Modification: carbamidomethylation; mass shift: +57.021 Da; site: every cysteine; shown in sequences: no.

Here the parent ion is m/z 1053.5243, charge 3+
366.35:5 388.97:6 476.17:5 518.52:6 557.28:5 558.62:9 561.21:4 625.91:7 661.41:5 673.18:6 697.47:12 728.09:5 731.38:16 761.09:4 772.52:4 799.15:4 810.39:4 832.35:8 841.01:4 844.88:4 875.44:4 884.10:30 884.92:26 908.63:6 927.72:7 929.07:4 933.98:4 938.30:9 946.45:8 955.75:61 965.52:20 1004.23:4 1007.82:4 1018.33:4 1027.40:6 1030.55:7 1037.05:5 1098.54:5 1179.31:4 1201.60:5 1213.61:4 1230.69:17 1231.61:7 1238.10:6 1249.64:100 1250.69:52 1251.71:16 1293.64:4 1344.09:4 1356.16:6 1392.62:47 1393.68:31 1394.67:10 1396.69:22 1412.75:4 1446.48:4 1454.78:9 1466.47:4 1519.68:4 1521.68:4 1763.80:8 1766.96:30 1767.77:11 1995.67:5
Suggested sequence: DAQLSM[Oxidation]PTKQLYPESGFPEDFSILTTVK (90%)
Mods: oxidation on M6
Molecular formula: C142H220N32O47S
Explained intensity: 63%
Bond coverage: 9 of 27
Taxon: Mus musculus
Observed mass: 3157.551 Da
Order taken from the database: D1-Q10, P13-G16, E19-D20, F21-I23, T25-K28
Matched peaks: 561.21: y(5); 908.63: y(8) +FSI; 1249.64: y(11) +PED; 1396.69: y(12) +F; 1766.96: y(16); 884.10: y(16)++; 965.52: y(17)++ +Y; 558.62: b(10)++; 1392.62: b(12) +LY; 955.75: b(17)++; 1004.23: b(18)++ +P; 1356.16: b(24)++; 1098.54: b(10)-H2O; 946.45: b(17)-H2O++; 731.38: a(7); 832.35: a(8); 1201.60: a(11); 1250.69: y(11) isotope; 1393.68: b(12) isotope; 1767.77: y(16) isotope

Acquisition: The analysed material came from Mus musculus. Sample conditions: treatment: pulsed SILAC heavy lysine diet. Proteins were proteolysed with trypsin. The data were collected using CID fragmentation. Fragment m/z values are accurate only to about 0.5.